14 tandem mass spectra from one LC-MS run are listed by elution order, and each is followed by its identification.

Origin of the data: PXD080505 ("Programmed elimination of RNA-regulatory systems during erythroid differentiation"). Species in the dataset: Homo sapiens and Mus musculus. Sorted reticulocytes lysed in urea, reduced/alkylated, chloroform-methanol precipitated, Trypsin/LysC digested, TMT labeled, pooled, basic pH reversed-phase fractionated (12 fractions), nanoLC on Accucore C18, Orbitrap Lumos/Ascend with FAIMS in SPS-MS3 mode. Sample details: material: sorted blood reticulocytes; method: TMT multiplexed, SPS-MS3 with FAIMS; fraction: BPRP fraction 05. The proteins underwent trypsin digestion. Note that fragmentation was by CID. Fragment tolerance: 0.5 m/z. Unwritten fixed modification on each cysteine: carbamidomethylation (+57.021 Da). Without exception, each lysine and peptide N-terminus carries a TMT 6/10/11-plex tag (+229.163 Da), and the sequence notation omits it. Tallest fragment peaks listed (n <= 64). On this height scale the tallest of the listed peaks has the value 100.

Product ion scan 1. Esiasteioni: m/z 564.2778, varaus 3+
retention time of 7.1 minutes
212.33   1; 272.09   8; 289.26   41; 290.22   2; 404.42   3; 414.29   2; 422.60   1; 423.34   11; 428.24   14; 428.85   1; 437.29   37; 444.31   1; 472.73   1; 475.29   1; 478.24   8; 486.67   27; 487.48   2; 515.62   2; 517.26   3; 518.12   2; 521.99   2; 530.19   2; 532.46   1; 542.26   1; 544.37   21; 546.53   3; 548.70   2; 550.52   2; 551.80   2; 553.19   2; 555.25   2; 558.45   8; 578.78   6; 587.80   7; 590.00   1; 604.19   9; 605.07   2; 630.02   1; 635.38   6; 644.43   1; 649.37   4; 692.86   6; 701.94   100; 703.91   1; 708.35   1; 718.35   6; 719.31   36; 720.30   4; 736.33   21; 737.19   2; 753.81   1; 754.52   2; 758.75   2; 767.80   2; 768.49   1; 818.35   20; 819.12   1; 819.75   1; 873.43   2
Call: SASSSSHVDSIDNR [99%]
Order not fixed by the main ion series: S1-S5, I11-D12, N13-R14
Ions assigned:
  272.09 y2-NH3
  289.26 y2 or a1
  428.24 b7-H2O++
  437.29 b7++
  478.24 y8++
  486.67 b8++
  517.26 y4
  544.37 b9++ or b4-H2O
  558.45 parent-H2O+++
  578.78 b10-H2O++
  587.80 b10++
  604.19 y5
  605.07 y5 isotope
  635.38 b11-H2O++
  649.37 b5
  692.86 b12-H2O++
  701.94 b12++
  718.35 b6-H2O
  719.31 y6
  720.30 y6 isotope
  736.33 b6
  737.19 b6 isotope
  818.35 y7
  873.43 b7

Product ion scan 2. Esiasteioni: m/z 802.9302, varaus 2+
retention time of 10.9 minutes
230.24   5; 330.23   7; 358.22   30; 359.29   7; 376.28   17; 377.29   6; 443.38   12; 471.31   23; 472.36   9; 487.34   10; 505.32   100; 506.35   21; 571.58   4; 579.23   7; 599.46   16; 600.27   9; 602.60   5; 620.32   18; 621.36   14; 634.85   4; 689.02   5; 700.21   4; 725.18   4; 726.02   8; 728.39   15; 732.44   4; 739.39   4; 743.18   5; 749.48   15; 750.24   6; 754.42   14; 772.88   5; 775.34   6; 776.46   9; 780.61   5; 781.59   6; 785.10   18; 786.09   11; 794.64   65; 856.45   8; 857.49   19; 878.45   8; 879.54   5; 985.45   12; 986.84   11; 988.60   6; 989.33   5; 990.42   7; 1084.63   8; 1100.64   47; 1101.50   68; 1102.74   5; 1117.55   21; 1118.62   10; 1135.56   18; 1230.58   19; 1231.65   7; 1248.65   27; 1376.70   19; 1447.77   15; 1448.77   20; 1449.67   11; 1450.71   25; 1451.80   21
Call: QIQQEEDEK [99%]
Order not fixed by the main ion series: none
Ions assigned:
  330.23 a1
  358.22 b1
  376.28 y1
  377.29 y1 isotope
  443.38 a2
  471.31 b2
  472.36 b2 isotope
  487.34 y2-H2O
  505.32 y2
  506.35 y2 isotope
  599.46 b3
  620.32 y3
  732.44 y4-NH3
  749.48 y4
  856.45 b5
  878.45 y5
  879.54 y5 isotope
  985.45 b6
  988.60 y6-H2O
  1100.64 b7
  1117.55 y7-NH3
  1118.62 y7-NH3 isotope
  1230.58 y8-NH3
  1231.65 y8-NH3 isotope

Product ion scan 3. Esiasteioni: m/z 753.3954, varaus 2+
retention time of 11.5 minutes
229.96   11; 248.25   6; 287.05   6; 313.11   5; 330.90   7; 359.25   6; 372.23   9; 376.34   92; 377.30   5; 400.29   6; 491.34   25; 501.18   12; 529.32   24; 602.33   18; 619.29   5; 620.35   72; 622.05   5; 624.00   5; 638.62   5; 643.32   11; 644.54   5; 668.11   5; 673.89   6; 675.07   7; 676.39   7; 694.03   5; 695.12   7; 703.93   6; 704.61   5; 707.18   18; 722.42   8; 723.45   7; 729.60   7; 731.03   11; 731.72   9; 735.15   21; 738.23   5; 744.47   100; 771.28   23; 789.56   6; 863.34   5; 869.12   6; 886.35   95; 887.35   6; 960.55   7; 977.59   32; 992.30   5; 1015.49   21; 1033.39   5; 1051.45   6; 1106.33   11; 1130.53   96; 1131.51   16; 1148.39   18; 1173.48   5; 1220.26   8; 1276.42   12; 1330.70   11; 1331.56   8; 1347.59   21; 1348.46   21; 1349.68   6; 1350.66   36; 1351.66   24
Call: GLENQDEDK [99%]
Order not fixed by the main ion series: none
Ions assigned:
  287.05 b1
  372.23 a2
  376.34 y1
  377.30 y1 isotope
  400.29 b2
  491.34 y2
  501.18 a3
  529.32 b3
  602.33 y3-H2O
  620.35 y3
  643.32 b4
  735.15 y4
  744.47 parent-H2O++
  771.28 b5
  863.34 y5
  886.35 b6
  887.35 b6 isotope
  960.55 y6-NH3
  977.59 y6
  1015.49 b7
  1106.33 y7
  1130.53 b8
  1131.51 b8 isotope

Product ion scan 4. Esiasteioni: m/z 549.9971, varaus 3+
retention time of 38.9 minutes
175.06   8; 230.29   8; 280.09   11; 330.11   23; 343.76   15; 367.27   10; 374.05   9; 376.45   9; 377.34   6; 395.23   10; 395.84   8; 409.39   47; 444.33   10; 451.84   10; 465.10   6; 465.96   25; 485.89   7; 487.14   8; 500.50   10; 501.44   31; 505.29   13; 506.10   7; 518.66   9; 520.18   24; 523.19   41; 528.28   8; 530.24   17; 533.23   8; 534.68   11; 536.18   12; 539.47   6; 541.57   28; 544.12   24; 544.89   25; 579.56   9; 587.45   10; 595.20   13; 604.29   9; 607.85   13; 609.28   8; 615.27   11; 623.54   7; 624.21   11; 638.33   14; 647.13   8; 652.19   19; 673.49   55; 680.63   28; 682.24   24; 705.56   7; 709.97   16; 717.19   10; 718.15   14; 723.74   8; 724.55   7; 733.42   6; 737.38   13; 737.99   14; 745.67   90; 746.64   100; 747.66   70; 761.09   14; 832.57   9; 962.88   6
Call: KVMLASWAQR [99%]
Order not fixed by the main ion series: none
Ions assigned:
  175.06 y1
  343.76 b2++
  374.05 y3
  409.39 b3++
  465.96 b4++
  501.44 b5++
  544.12 parent-H2O+++
  544.89 b6++
  587.45 b1
  647.13 y5
  673.49 b8++
  737.38 b9++

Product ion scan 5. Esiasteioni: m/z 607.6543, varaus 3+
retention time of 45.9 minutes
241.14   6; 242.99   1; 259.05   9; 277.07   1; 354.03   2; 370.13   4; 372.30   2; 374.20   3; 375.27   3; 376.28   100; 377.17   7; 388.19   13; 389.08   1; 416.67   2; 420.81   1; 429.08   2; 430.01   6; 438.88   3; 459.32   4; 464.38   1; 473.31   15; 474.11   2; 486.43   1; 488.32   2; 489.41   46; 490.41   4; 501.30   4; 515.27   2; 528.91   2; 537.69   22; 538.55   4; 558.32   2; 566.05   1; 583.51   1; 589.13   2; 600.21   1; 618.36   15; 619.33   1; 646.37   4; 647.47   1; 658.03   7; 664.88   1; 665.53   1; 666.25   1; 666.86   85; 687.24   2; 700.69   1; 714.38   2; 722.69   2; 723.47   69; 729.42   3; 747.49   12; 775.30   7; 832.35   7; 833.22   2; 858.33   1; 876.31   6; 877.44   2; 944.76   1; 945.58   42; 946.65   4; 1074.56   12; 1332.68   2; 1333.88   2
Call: NGNMEGIEEELK [99%]
Order not fixed by the main ion series: N1-N3
Ions assigned:
  374.20 y4++
  376.28 y1
  377.17 y1 isotope
  388.19 b5++
  416.67 b6++
  438.88 y5++
  473.31 b7++
  489.41 y2
  490.41 y2 isotope
  515.27 b3
  528.91 b8-H2O++
  537.69 b8++
  618.36 y3 or a4
  646.37 b4
  647.47 b4 isotope
  658.03 b10-H2O++
  666.86 b10++
  714.38 b11-H2O++
  723.47 b11++
  729.42 y4-H2O
  747.49 y4
  775.30 b5
  832.35 b6
  833.22 b6 isotope
  945.58 b7
  946.65 b7 isotope
  1074.56 b8
  1332.68 b10

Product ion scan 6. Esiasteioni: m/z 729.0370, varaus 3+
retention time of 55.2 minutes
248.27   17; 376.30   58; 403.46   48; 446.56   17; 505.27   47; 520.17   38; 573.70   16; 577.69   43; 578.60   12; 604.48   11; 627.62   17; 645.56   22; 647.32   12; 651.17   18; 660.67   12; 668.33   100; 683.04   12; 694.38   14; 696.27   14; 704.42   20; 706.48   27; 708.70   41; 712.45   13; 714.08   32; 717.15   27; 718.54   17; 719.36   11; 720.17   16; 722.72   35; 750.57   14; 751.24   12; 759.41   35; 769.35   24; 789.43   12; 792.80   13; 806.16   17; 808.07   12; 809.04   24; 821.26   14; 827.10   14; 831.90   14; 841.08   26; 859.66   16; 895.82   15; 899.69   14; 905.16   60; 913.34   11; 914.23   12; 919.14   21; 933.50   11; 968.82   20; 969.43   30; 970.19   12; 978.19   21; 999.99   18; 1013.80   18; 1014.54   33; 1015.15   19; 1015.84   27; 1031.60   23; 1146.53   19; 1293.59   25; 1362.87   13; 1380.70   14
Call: HTTSIFDDFSHYEK [99%]
Order not fixed by the main ion series: H1-T2, S4-I5, F6-D7
Ions assigned:
  376.30 y1
  403.46 y4++
  505.27 y2
  520.17 y6++
  573.70 b8++
  577.69 y7++
  647.32 b9++
  668.33 y3
  708.70 y9++
  750.57 b11-H2O++
  759.41 b11++
  769.35 b5
  809.04 y11++
  831.90 b12-H2O++
  841.08 b12++
  859.66 y12++
  905.16 b13++
  1031.60 b7
  1146.53 b8
  1293.59 b9
  1380.70 b10

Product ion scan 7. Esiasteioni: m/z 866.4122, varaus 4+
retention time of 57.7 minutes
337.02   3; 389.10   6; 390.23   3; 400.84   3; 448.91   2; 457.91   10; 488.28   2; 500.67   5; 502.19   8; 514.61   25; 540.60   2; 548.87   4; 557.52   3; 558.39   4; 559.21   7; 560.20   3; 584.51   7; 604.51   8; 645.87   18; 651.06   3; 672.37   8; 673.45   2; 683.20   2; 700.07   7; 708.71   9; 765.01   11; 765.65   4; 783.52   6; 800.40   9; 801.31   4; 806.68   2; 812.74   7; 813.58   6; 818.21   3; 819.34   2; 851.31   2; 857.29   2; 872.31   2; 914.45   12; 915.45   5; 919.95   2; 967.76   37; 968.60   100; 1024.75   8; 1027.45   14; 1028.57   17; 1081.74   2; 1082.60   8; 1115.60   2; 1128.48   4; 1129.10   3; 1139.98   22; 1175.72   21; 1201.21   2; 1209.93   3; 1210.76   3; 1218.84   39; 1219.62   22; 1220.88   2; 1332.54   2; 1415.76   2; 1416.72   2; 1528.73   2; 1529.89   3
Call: EEALQNISADDLPDSASQAAHPQDSAFSYR [90%]
Order not fixed by the main ion series: E1-E2, S8-A9, P13-S15, A16-A20, H21-R30
Ions assigned:
  457.91 b6++
  488.28 b2
  559.21 b3
  560.20 b3 isotope
  604.51 y10++
  645.87 y18+++
  672.37 b4
  673.45 b4 isotope
  765.01 b12++
  800.40 b5
  801.31 b5 isotope
  818.21 y15++
  914.45 b6
  915.45 b6 isotope
  967.76 y18++
  1024.75 y19++
  1027.45 b7
  1128.48 b20++
  1139.98 y21++
  1218.84 y23++
  1528.73 b12

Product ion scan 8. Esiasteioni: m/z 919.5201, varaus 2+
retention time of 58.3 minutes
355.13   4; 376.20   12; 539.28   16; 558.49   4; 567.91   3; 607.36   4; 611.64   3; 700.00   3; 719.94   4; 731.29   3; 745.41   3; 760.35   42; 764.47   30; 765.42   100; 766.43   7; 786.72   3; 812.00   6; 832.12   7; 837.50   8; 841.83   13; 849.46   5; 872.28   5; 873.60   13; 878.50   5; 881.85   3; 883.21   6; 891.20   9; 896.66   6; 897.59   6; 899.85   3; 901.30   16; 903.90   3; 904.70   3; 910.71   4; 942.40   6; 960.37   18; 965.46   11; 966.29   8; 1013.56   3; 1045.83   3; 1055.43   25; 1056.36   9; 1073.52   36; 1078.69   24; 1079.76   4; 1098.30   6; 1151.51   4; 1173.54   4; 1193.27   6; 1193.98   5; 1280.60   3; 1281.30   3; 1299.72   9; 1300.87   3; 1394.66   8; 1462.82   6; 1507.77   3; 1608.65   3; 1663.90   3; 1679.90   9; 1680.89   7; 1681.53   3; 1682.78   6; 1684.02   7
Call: TINSDISIPEYK [99%]
Order not fixed by the main ion series: S4-D5, P9-E10
Ions assigned:
  376.20 y1
  539.28 y2
  760.35 b5
  765.42 y4
  766.43 y4 isotope
  873.60 b6
  878.50 y5
  942.40 b7-H2O
  960.37 b7
  965.46 y6
  966.29 y6 isotope
  1055.43 b8-H2O
  1056.36 b8-H2O isotope
  1073.52 b8
  1078.69 y7
  1079.76 y7 isotope
  1280.60 y9
  1299.72 b10
  1300.87 b10 isotope
  1394.66 y10
  1462.82 b11
  1507.77 y11

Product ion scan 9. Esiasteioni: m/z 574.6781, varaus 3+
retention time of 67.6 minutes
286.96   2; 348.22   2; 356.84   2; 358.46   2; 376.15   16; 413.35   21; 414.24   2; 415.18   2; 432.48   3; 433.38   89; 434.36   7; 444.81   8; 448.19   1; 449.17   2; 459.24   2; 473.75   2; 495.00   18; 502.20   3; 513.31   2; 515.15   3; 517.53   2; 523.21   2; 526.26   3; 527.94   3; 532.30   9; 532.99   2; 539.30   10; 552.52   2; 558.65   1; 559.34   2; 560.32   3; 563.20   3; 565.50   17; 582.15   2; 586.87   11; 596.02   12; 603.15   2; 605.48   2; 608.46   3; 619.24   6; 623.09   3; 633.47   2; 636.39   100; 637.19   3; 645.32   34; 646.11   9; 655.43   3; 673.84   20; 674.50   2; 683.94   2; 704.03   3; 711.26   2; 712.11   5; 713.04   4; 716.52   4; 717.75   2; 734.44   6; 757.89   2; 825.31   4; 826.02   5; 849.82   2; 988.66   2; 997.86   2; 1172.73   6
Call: AVLAAGLYDSVGK [99%]
Order not fixed by the main ion series: V2-A5, G6-L7
Ions assigned:
  376.15 y1
  413.35 b7++
  433.38 y2
  434.36 y2 isotope
  449.17 y6++
  495.00 b8++
  532.30 y3
  586.87 b10-H2O++
  596.02 b10++
  619.24 y4
  636.39 b11-H2O++
  645.32 b11++
  655.43 b5
  673.84 b12++
  711.26 y12++
  734.44 y5

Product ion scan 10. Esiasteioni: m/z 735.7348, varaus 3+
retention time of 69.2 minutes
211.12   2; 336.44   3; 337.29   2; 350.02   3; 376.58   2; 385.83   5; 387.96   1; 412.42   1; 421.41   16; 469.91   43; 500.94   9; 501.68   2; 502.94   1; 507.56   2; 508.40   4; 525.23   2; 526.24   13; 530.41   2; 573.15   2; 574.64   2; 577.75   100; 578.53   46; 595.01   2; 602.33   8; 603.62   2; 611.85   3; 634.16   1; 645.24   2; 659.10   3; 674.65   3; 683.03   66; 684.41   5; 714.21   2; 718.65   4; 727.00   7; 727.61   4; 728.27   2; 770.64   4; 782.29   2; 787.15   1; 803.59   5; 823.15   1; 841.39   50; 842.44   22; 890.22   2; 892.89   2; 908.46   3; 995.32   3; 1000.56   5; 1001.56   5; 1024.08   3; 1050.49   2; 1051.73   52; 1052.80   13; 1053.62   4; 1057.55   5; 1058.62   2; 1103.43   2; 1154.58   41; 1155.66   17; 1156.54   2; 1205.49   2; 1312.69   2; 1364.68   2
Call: TGDVPAAPLPGPPNITMATR [90%]
Order not fixed by the main ion series: T1-V4, P5-A6, P12-R20
Ions assigned:
  421.41 b7++
  469.91 b8++
  500.94 y9++
  526.24 b9++
  577.75 y11++
  602.33 b4
  683.03 y13++
  718.65 y14++
  841.39 b7
  842.44 b7 isotope
  1000.56 y9
  1051.73 b9
  1052.80 b9 isotope
  1057.55 y10
  1058.62 y10 isotope
  1154.58 y11
  1155.66 y11 isotope
  1364.68 y13

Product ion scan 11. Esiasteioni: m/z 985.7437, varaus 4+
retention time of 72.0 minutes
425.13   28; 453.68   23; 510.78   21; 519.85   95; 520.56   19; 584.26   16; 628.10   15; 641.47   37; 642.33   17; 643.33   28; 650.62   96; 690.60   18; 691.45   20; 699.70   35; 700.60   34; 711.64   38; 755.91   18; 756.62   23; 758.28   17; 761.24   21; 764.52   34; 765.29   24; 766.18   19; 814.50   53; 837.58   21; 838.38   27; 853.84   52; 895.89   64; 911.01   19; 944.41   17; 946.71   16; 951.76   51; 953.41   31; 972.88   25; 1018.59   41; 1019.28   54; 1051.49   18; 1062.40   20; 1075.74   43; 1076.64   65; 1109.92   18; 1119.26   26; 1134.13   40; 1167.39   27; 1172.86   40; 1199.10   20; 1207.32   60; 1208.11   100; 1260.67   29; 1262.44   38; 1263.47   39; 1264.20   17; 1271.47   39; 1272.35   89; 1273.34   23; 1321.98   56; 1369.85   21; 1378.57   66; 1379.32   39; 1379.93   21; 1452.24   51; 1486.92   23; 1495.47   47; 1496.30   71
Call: SIVNNGHSFNVEFDDSQDNAVLKGGPLSDSYR [99%]
Order not fixed by the main ion series: S1-G6, H7-F9, N10-E12, S16-D18, N19-A20, L22-G25, P26-D29, S30-R32
Ions assigned:
  650.62 b10++ or y16+++
  711.64 y11++
  761.24 y12++
  764.52 b12++
  814.50 b6
  837.58 y7
  838.38 b13++
  853.84 y14++
  895.89 b14++
  951.76 y9 or b7
  953.41 b15++
  1018.59 y17++
  1172.86 b29+++
  1207.32 y20++
  1378.57 y23++
  1495.47 y25++ or b23++

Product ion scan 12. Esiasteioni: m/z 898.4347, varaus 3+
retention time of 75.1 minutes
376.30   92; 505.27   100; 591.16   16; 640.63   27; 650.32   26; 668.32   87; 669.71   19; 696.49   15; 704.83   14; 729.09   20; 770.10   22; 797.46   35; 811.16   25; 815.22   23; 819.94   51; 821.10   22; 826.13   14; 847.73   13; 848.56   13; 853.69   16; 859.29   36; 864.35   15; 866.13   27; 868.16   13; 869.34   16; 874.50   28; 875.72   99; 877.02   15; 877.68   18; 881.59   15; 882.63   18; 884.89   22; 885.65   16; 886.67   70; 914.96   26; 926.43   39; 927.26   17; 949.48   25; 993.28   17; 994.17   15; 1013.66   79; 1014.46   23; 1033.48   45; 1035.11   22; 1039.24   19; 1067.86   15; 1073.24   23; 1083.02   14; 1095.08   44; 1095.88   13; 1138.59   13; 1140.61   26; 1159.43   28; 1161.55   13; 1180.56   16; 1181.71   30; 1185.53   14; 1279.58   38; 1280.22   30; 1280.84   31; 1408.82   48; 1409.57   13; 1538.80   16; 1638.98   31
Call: LGDNGEAFFVEETEEEYEK [99%]
Order not fixed by the main ion series: L1-F8, E12-T13
Ions assigned:
  376.30 y1
  505.27 y2
  591.16 b9++
  640.63 b10++
  650.32 y3-H2O
  668.32 y3
  704.83 b11++
  797.46 y4
  819.94 b13++
  869.34 b7-NH3
  884.89 b14++
  926.43 y5
  927.26 y5 isotope
  1013.66 b16++
  1033.48 b8
  1095.08 b17++
  1138.59 y7-H2O or y17-H2O++
  1159.43 b18++
  1180.56 b9
  1279.58 b10
  1408.82 b11

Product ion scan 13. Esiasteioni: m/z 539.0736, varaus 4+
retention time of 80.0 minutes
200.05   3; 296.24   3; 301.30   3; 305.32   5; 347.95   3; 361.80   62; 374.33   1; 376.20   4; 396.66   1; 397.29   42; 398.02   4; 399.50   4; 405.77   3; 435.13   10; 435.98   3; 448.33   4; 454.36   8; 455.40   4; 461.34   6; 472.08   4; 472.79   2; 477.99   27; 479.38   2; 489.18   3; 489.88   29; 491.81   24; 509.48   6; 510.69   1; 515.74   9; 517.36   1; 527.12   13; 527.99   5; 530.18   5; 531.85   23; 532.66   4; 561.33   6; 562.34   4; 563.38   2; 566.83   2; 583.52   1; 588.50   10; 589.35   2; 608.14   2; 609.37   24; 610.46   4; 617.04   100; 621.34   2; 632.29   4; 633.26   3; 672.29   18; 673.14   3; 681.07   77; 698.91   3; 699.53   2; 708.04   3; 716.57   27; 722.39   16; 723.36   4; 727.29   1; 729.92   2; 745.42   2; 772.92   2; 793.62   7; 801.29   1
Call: APGPGLAQGLPQLHSLVLR [99%]
Order not fixed by the main ion series: P2-G5, P11-R19
Ions assigned:
  301.30 b1
  361.80 b6++
  397.29 b7++
  454.36 y12+++
  477.99 y13+++
  489.88 b9++
  515.74 y14+++
  531.85 y9++
  588.50 y10++
  609.37 b5
  610.46 b5 isotope
  617.04 y11++
  681.07 y12++
  716.57 y13++
  722.39 b6
  723.36 b6 isotope

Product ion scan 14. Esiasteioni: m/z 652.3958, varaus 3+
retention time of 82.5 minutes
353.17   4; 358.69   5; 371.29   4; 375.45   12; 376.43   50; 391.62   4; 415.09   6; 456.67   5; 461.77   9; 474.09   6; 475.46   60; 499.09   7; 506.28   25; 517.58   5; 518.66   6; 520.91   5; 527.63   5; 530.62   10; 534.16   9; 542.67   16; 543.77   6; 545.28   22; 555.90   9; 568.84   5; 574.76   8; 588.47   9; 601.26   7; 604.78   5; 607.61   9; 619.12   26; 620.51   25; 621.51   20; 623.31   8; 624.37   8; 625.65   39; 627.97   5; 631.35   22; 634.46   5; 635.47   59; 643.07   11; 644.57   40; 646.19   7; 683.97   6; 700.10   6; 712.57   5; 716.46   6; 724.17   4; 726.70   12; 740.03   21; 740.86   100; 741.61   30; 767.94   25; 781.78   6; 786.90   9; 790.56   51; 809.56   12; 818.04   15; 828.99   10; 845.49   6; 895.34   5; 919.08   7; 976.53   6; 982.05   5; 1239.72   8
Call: AVVPWSAAVEQLVK [90%]
Order not fixed by the main ion series: A1-A8
Ions assigned:
  376.43 y1
  461.77 b7-H2O++
  475.46 y2
  506.28 b8++
  555.90 b9++
  588.47 y3
  620.51 b10++
  716.46 y4
  740.86 b12++
  790.56 b13++
  845.49 y5
  1239.72 b10